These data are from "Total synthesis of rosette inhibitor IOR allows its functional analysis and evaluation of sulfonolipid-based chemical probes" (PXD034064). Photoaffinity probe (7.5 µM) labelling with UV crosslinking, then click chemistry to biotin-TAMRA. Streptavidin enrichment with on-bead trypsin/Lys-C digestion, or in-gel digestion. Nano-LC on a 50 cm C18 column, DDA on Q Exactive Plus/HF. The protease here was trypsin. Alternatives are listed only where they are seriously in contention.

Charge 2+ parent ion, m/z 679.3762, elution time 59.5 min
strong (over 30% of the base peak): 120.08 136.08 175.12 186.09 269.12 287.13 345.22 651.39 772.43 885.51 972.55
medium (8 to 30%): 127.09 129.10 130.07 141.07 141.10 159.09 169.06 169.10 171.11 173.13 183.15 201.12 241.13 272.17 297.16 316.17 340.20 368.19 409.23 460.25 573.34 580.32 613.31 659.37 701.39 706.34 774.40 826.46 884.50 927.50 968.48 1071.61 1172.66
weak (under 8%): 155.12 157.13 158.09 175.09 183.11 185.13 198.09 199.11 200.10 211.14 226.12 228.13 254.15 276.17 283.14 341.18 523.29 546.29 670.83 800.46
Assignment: ANTVSLAQLDAVR, 99%
Modifications: none
Elemental formula: C57H100N18O20
Calculated monoisotopic mass: 1356.7361 Da
Error: +1.3 ppm
Matched intensity: 51%
Bonds covered: 10 of 12
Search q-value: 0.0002
Protein's organism: Salpingoeca rosetta
Neutral mass: 1356.738 Da
Labelled peaks: 157.13 int LA-CO | 158.09 a2 | 169.06 b2-NH3 | 171.11 int AV | 173.13 int TV-CO | 175.12 y1 | 183.11 int TV-H2O | 185.13 int LA | 186.09 b2 | 200.10 int AQ | 201.12 int TV | 269.12 b3-H2O | 287.13 b3 | 345.22 y3 | 368.19 b4-H2O | 460.25 y4 | 573.34 y5 | 701.39 y6 | 772.43 y7 | 885.51 y8 | 972.55 y9 | 1071.61 y10 | 1172.66 y11